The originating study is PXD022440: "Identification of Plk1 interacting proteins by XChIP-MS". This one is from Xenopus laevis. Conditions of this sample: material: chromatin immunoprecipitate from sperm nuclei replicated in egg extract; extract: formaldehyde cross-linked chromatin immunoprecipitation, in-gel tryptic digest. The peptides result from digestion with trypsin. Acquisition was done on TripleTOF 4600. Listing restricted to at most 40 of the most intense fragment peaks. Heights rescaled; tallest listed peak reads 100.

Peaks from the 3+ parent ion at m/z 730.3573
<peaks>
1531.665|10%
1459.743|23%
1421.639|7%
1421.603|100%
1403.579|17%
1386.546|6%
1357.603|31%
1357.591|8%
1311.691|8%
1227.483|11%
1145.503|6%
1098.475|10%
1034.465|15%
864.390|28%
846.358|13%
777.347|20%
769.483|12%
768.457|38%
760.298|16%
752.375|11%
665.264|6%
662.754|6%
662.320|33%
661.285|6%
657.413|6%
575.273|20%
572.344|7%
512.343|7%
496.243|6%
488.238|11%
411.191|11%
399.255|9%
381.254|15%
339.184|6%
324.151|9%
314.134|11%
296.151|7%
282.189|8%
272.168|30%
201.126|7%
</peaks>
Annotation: y2 +PR at 272.168; y4 +SE at 488.238; y5 +S at 575.273; y6 +S at 662.320; y7 +D at 777.347; y11 at 1227.483; y13 +PP at 1421.603; b4 at 399.255; b5 +L at 512.343; b7 +QQ at 768.457; y7-NH3 at 760.298; y8-H2O at 846.358; y13-CH4SO at 1357.591; y13-H2O at 1403.579; b4-H2O at 381.254; PES internal at 314.134; PPE internal at 324.151
Possible sequences:
1) VVLSLQQPPESM[+15.9949]SDSSSEPR (prob. 90%)
Modifications: oxidation on M12 | Error: +8.3 ppm | Backbone bonds with an ion: 9 of 19 | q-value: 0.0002 | Residues whose order the peaks leave open: V1-S4, E10-S13, S17-E18, P19-R20